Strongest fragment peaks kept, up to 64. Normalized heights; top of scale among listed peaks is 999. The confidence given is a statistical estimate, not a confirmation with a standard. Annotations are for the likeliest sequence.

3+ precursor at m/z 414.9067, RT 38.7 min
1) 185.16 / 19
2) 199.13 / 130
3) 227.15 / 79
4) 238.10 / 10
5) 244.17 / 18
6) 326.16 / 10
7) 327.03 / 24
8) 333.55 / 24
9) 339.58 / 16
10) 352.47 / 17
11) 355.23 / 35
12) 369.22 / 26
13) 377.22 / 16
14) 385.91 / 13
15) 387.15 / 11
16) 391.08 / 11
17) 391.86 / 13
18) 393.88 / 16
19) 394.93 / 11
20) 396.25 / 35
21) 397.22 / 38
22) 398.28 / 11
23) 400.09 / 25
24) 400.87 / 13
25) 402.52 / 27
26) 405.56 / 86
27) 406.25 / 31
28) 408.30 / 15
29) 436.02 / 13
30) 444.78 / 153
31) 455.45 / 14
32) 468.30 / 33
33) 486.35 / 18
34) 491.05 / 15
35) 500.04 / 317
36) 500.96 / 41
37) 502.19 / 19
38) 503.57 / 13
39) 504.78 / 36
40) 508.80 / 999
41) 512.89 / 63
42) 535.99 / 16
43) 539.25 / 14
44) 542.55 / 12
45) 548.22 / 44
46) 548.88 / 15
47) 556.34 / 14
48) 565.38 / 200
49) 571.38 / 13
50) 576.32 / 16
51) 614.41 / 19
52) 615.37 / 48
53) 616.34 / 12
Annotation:
199.13	a2
227.15	b2
355.23	b3
444.78	y8++
500.04	y9-H2O++
508.80	y9++
565.38	y10++
Possible peptides:
1. IIQALKDQADK	high, 99%
Mods: none
Precursor mass error: +0.3 ppm
Bond coverage: 3 of 10
Source protein: Ornithine aminotransferase 2 (rocD2, P60297)
Taxon: Staphylococcus aureus
Residues whose order the peaks leave open: A4-K11

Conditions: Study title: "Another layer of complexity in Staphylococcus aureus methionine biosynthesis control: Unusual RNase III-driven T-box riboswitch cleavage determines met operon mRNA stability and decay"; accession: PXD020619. Organism(s): Staphylococcus aureus subsp. aureus str. Newman. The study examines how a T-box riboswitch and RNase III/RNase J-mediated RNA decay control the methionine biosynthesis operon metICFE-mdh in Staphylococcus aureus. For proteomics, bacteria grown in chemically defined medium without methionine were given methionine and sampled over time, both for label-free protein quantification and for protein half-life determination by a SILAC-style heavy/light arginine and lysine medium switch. The protein sample was treated with trypsin for digestion. Fragment ions were generated by CID. Fragment masses are of low resolution, good to about 0.5 m/z.